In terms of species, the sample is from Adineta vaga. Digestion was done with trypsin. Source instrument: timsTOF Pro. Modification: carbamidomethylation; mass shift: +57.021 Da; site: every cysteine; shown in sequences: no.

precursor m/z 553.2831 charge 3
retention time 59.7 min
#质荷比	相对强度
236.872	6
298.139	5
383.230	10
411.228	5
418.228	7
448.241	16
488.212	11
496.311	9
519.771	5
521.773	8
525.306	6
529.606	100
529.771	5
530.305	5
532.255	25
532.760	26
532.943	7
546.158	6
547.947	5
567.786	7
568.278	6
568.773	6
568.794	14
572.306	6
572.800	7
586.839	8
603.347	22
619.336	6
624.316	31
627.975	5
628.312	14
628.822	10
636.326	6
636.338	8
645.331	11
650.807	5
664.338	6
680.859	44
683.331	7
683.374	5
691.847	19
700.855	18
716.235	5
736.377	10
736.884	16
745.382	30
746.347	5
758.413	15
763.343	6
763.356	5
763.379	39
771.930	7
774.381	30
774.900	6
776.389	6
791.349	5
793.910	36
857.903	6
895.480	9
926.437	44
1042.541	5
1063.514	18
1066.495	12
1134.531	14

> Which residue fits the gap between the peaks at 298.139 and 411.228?
The observed gap, 113.089, agrees with the residue mass of leucine or isoleucine (L/I), 113.084.

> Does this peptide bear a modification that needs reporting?
No.

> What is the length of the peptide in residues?
14 amino acid residues.

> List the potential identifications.
APELLAHYCDSLLR
Confidence: 99%

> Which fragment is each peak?
b3 (298.139); a4 (383.230); b4 (411.228); b8++ (448.241); y13+++ (529.606); y8++ (532.255); y8++ 13C (532.760); y5 (603.347); y10++ (624.316); y11++ (680.859); y12-H2O++ (736.377); y12-H2O++ 13C (736.884); y12++ (745.382); y6-NH3 (746.347); y6 (763.379); y13++ (793.910); b8 (895.480); y7 (926.437); y8 (1063.514); y9 (1134.531)